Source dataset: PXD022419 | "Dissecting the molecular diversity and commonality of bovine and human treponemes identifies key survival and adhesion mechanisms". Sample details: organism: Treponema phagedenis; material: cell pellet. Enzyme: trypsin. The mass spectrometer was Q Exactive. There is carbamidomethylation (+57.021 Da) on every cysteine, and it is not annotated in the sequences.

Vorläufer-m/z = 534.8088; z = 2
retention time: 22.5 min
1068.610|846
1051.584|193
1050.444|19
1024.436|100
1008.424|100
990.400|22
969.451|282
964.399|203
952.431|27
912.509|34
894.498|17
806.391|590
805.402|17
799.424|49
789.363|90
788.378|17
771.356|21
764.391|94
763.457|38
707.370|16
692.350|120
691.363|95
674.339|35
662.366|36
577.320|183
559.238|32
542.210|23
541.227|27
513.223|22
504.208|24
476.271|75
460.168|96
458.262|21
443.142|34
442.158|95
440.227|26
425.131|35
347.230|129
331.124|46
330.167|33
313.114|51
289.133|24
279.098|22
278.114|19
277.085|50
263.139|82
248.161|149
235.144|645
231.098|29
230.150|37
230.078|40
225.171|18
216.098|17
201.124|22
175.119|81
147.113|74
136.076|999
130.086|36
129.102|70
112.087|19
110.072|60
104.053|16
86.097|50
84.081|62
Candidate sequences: {"RLHTIAAMR": 0.75}
Measured neutral mass: 1067.603 Da
Assigned peaks: 86.097: imm(L/I), 104.053: imm(M), 110.072: imm(H), 112.087: imm(R-NH3), 175.119: y1, 289.133: y2-NH3, 662.366: y6, 763.457: b7, 799.424: y7, 894.498: b8, 912.509: y8, 1068.610: precursor